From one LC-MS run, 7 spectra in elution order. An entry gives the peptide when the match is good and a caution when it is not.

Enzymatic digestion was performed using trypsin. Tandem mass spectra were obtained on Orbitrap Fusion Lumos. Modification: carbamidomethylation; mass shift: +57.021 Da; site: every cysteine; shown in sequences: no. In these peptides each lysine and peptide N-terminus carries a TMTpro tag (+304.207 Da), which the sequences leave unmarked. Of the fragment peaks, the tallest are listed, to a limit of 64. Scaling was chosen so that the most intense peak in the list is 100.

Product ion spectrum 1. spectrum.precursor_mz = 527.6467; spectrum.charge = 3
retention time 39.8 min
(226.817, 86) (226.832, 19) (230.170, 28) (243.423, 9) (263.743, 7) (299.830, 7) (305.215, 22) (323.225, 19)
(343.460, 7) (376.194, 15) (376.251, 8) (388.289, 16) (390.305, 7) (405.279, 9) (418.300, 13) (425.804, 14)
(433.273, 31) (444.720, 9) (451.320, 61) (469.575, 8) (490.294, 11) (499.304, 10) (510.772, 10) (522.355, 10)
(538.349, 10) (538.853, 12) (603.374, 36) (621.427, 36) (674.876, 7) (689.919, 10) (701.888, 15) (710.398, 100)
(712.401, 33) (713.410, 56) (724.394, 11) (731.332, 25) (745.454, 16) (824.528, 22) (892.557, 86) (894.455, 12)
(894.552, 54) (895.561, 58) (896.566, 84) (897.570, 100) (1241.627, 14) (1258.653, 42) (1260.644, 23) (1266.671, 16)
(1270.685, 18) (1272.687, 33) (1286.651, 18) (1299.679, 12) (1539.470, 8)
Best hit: LKPEENSR - weak, 45%; alternatively something else - weak, 55%
Identified fragments:
y3	376.19
y6	731.33
b1	418.30
b2²⁺	425.80
b4²⁺	538.85
b5²⁺	603.37
a1	390.31
tag ion	305.22

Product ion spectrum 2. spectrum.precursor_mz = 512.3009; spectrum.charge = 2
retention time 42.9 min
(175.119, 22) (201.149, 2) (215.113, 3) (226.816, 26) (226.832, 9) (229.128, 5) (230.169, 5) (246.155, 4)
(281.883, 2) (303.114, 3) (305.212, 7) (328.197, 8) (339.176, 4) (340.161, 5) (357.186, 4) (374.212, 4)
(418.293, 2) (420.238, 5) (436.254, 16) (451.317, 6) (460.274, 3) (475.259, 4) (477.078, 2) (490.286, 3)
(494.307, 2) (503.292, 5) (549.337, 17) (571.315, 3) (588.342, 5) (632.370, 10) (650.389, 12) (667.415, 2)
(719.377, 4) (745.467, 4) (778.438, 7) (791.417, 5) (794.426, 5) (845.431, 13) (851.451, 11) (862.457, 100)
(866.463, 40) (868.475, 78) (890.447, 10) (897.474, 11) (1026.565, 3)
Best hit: LMTAGAR - weak, 45%; alternatively something else - weak, 55%
Identified fragments:
y1	175.12
y2	246.16
y4	374.21
y5	475.26
b1	418.29
b2	549.34
b3	650.39
b5	778.44
y2-NH3	229.13
y4-NH3	357.19
b3-H2O	632.37
p-H2O²⁺	503.29
tag ion	305.21

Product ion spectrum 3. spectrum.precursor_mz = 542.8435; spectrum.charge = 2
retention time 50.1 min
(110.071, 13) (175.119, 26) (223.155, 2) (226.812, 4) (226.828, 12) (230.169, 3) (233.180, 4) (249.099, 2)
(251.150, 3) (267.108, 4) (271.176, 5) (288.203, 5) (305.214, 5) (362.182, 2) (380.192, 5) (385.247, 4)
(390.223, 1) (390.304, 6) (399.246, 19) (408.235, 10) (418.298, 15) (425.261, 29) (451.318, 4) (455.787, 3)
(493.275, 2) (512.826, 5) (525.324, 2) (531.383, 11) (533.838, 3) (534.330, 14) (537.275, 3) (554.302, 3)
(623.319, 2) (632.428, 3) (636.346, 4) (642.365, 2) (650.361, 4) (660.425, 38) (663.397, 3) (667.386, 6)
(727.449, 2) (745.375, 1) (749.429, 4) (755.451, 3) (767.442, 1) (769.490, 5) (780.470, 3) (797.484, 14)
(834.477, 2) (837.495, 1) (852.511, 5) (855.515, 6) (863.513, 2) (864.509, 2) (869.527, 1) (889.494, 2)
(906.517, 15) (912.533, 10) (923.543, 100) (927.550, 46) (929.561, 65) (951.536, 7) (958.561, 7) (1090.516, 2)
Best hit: LPGAGPLR - very weak, 25%; alternatively something else - moderate, 75%
Identified fragments:
y1	175.12
y2	288.20
y7	667.39
b1	418.30
b6	797.48
y2-NH3	271.18
y7-NH3	650.36
a1	390.30
a6	769.49
p-H2O²⁺	533.84
p-NH3²⁺	534.33
tag ion	305.21

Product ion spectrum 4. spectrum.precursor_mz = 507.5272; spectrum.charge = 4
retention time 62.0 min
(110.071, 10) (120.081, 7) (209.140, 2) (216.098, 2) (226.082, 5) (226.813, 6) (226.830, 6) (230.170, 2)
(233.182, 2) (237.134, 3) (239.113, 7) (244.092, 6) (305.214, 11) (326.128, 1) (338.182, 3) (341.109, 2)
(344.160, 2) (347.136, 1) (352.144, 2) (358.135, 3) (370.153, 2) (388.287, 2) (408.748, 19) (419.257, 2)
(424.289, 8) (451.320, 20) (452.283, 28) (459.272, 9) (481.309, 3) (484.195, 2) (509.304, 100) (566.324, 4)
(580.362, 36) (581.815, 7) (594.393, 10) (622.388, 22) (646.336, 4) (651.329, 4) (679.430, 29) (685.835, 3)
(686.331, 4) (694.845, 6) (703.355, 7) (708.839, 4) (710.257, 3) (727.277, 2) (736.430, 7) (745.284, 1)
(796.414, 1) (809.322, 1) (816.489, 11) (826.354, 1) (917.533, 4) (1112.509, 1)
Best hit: FGINENMTHVEK - very strong, 99%
Order taken from the database: N6-M7
Identified fragments:
y1	451.32
y2	580.36
y3	679.43
y4	816.49
y4²⁺	408.75
y5	917.53
y5²⁺	459.27
y7²⁺	581.82
y8²⁺	646.34
y9²⁺	703.36
b1	452.28
b2	509.30
b3	622.39
b4	736.43
y9-NH3²⁺	694.85
a1	424.29
a2	481.31
a3	594.39
int(HV-CO)	209.14
int(NE-CO)	216.10
int(NE-H2O)	226.08
int(HV)	237.13
int(TH)	239.11
int(NE)	244.09
int(THV)	338.18
int(NMT)	347.14
int(MTH-H2O)	352.14
int(NEN)	358.14
int(MTH)	370.15
int(NMTH)	484.20
immonium H	110.07
immonium F	120.08
tag ion	305.21

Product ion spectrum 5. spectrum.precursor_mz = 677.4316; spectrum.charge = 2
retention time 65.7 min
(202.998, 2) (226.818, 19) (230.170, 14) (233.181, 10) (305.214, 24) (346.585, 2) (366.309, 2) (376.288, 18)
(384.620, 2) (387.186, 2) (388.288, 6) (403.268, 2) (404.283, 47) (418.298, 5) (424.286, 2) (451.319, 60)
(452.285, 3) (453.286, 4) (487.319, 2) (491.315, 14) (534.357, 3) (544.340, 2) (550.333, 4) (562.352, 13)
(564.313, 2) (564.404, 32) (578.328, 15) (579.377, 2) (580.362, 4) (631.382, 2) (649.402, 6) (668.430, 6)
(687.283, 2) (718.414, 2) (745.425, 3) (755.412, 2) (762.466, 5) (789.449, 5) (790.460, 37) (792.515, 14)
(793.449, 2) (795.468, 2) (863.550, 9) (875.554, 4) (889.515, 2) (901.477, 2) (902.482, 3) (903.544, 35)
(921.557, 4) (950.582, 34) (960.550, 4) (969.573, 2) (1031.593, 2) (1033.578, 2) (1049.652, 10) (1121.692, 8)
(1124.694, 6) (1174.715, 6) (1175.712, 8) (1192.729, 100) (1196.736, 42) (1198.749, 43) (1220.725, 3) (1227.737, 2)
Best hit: VSADILK - moderate, 70%; alternatively something else - very weak, 30%
Identified fragments:
y1	451.32
y2	564.40
y4	792.52
y5	863.55
y6	950.58
b1	404.28
b2	491.32
b3	562.35
b5	790.46
b6	903.54
b3-H2O	544.34
a1	376.29
a3	534.36
a5	762.47
a6	875.55
p-H2O²⁺	668.43
int(SADI)	387.19
tag ion	305.21

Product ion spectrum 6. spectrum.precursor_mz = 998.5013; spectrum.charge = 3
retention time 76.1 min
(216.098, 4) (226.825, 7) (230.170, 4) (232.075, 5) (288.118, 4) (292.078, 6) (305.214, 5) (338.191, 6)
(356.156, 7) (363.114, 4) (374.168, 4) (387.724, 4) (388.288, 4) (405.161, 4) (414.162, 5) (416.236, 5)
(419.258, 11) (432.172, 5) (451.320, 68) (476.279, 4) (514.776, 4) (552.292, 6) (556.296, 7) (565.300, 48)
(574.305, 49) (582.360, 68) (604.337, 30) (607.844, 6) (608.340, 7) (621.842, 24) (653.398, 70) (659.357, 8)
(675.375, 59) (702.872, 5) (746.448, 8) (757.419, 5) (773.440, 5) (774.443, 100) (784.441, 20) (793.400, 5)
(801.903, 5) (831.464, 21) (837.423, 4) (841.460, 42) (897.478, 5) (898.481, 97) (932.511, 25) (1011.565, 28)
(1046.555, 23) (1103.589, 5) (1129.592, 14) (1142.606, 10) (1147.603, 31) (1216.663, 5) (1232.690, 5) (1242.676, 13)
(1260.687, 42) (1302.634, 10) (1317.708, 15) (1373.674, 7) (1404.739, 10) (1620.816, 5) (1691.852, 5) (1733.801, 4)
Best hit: NGQAVGTNTIGSSEACMLGGMAMK - very strong, 99%
Order taken from the database: S13-E14
Identified fragments:
y1	451.32
y2	582.36
y3	653.40
y4	784.44
y5	841.46
y6	898.48
y7	1011.57
y8	1142.61
y9	1302.63
y10	1373.67
y14	1733.80
b1	419.26
b2	476.28
b3	604.34
b4	675.38
b5	774.44
b6	831.46
b7	932.51
b8	1046.56
b9	1147.60
b10	1260.69
b11	1317.71
b12	1404.74
b14	1620.82
b15	1691.85
b5-NH3	757.42
b9-H2O	1129.59
b10-H2O	1242.68
a5	746.45
a10	1232.69
int(TN)	216.10
int(AC)	232.08
int(SEA)	288.12
int(CM)	292.08
int(ACM)	363.11
int(GTNT)	374.17
int(CML)	405.16
tag ion	305.21

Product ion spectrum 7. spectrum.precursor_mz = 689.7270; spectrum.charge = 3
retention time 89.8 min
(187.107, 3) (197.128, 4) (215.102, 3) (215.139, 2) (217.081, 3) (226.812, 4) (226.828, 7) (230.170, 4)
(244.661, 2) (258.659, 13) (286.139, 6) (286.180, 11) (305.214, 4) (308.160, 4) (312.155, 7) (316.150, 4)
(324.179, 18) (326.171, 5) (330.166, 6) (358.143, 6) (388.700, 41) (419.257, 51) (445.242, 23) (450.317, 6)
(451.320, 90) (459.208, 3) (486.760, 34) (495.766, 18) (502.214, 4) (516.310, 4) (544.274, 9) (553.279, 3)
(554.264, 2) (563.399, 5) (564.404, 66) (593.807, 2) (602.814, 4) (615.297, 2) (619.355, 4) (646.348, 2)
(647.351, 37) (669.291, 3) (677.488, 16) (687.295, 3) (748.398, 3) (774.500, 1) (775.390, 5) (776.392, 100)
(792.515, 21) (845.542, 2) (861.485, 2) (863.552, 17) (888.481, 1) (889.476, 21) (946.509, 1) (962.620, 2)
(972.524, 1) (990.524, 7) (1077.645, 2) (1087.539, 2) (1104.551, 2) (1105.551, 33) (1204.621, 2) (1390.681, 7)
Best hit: NPMELTDVADLLK - very strong, 99%
Order taken from the database: none
Identified fragments:
y1	451.32
y2	564.40
y3	677.49
y4	792.52
y5	863.55
y6	962.62
y7	1077.65
b1	419.26
b2	516.31
b3	647.35
b4	776.39
b5	889.48
b6	990.52
b7	1105.55
b8	1204.62
b10	1390.68
y4-H2O	774.50
y5-H2O	845.54
b7-H2O	1087.54
a3	619.36
a4	748.40
a5	861.49
int(DV-CO)	187.11
int(LT-H2O)	197.13
int(DV)	215.10
int(LT)	215.14
int(TD)	217.08
int(DVA)	286.14
int(LTD-H2O)	312.16
int(TDV)	316.15
int(LTD)	330.17
int(PME)	358.14
int(ELTD)	459.21
tag ion	305.21